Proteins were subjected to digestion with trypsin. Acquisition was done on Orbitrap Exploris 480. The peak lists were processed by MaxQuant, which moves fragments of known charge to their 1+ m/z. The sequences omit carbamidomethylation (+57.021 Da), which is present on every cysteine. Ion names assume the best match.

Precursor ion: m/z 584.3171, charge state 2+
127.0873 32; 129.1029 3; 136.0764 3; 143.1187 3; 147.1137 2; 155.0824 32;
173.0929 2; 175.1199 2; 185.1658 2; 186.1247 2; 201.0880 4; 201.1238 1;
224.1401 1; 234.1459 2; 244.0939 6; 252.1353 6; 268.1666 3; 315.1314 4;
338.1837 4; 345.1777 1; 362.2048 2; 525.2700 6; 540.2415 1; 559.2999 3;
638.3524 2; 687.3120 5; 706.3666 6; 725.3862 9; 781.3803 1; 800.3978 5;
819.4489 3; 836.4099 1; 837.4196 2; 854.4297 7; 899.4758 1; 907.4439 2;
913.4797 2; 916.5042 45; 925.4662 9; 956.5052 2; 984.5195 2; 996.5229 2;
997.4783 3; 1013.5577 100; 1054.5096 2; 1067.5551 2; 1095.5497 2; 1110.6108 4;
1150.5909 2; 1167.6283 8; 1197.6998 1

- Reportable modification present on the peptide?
  No.

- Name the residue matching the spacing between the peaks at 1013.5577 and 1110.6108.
  The observed gap, 97.0531, agrees with the residue mass of proline (P), 97.0528.

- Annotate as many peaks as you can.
  y1 (175.1199); y4 (559.2999); y5 (706.3666); y6 (819.4489); y7 (916.5042); y8 (1013.5577); y9 (1110.6108); b2 (155.0824); b3 (252.1353); y5-NH3²⁺ (345.1777); y7-NH3 (899.4758); y8-NH3 (996.5229); a2 (127.0873); a3 (224.1401); precursor (1167.6283)

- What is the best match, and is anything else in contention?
  GPPPLFQQQR
How sure: 0.99

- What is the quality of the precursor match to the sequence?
  The theoretical value, m/z 584.3171, yields a relative error of 0.0 ppm.